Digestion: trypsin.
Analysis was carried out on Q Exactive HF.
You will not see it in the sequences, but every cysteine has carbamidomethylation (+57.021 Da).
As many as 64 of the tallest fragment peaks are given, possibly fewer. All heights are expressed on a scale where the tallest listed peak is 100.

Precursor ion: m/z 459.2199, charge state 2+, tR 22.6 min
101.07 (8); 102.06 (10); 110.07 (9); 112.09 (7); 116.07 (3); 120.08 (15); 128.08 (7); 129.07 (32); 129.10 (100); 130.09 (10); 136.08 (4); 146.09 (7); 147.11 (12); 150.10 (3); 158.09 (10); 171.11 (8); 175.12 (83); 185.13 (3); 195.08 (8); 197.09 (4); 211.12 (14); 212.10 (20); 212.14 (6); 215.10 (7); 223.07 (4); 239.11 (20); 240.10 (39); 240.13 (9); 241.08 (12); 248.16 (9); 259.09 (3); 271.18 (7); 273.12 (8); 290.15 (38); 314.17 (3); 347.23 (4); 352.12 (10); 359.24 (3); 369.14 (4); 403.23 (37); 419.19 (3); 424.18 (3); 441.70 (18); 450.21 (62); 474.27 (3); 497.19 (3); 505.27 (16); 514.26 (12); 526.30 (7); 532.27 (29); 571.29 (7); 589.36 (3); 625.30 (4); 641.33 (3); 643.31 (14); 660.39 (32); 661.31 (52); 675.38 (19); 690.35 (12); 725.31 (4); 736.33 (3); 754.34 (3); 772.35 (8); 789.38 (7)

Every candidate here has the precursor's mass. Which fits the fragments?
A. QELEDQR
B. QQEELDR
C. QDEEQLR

Answer: B (QQEELDR). b and y ions matched to peaks: 2 for A, 6 for B and 2 for C.

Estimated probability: 0.99
Explained peaks: a1 = 101.07; Imm-E = 102.06; Imm-R-NH3 = 112.09; y1-NH3 = 158.09; y1 = 175.12; b2-H2O = 239.11; b2-NH3 = 240.10; int. EE-H2O = 241.08; int. EE = 259.09; y2-NH3 = 273.12; y2 = 290.15; b3-NH3 = 369.14; y3 = 403.23; precursor-H2O++ = 450.21; b4-H2O = 497.19; y4-H2O = 514.26; y4 = 532.27; y5-H2O = 643.31; y5 = 661.31; b6-H2O = 725.31; y6-NH3 = 772.35; y6 = 789.38